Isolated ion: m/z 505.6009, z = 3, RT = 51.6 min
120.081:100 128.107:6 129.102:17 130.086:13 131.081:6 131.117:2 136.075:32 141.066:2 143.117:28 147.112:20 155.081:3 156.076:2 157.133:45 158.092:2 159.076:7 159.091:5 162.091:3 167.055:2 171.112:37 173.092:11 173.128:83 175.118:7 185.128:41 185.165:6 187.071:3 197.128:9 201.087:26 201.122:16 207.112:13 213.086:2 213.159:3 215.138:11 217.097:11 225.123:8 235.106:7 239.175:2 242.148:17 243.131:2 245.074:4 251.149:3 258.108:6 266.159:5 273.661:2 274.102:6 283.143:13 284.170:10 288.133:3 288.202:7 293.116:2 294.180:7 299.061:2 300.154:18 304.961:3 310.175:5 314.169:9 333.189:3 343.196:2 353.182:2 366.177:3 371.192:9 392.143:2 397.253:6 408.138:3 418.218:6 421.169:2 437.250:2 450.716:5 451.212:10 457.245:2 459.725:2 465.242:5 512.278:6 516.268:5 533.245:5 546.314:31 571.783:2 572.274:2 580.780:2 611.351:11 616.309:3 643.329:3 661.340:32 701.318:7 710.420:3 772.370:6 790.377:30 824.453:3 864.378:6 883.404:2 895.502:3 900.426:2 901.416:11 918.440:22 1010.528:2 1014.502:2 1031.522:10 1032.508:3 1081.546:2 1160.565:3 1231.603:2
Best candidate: LAVAELQEN[+0.9840]GRWK [secure, 99%]
Elemental formula: C67H107N19O21 | Calculated mass: 1513.7889 Da | Precursor error: -5.3 ppm | Share of listed intensity explained: 38% | Source protein: Glucose 1,6-bisphosphate synthase (Pgm2l1, Q8CAA7) | Protein positions: 338-350 | Species: Mus musculus
Peak annotations: 157.133 is a2, 185.128 is b2, 661.340 is y5, 546.314 is y4, 790.377 is y6, 918.440 is y7, 147.112 is y1, 300.154 is internal VAE, 242.148 is internal AVA, 129.102 is y1-H2O, 130.086 is y1-NH3, 901.416 is y7-NH3, 451.212 is y7-NH3++, 1031.522 is y8, 371.192 is internal ELQ, 314.169 is internal AEL, 772.370 is y6-H2O, 516.268 is y8++, 450.716 is y7-H2O++, 159.091 is W immonium, 616.309 is y10++, 1160.565 is y9, 333.189 is y2, 900.426 is y7-H2O, 459.725 is y7++, 572.274 is y9-NH3++, 273.661 is y4++, 1231.603 is y10, 1014.502 is y8-NH3, 353.182 is internal ELQ-H2O, 580.780 is y9++, 571.783 is y9-H2O++

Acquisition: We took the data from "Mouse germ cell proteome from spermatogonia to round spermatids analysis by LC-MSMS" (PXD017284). The biological source of the sample is Mus musculus. Sample details: material: male germ cells; fraction: fraction 2. Digested with trypsin. Instrument: Q Exactive HF, HCD.